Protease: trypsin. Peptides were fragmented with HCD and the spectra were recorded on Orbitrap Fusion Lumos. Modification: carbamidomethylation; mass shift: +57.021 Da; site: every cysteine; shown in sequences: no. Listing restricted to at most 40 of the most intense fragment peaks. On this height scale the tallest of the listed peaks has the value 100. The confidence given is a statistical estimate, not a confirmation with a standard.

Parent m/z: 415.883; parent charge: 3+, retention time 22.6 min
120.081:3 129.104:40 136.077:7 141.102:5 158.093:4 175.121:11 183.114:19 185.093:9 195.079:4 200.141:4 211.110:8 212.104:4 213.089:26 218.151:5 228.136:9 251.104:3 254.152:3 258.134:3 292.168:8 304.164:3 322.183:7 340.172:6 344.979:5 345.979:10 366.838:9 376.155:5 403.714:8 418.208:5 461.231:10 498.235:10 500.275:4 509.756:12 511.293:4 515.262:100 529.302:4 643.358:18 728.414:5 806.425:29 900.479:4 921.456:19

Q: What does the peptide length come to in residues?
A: It contains 10 residues.

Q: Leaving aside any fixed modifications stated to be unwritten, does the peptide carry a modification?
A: No, none.

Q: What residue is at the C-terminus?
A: Arginine (R)

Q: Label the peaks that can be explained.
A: 136.077 (imm. Y), 158.093 (y1-NH3), 175.121 (y1), 185.093 (PD-CO internal), 200.141 (a2), 211.110 (b2-NH3), 212.104 (NP internal), 213.089 (PD internal), 228.136 (b2), 258.134 (y4²⁺), 292.168 (YK internal), 304.164 (y2), 322.183 (y5²⁺), 340.172 (y8³⁺), 376.155 (PDY internal), 403.714 (y6²⁺), 418.208 (y3), 461.231 (y7²⁺), 498.235 (y4-NH3), 509.756 (y8²⁺), 515.262 (y4), 643.358 (y5), 806.425 (y6), 921.456 (y7)

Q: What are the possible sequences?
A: INPDYKPNER (prob. 0.99)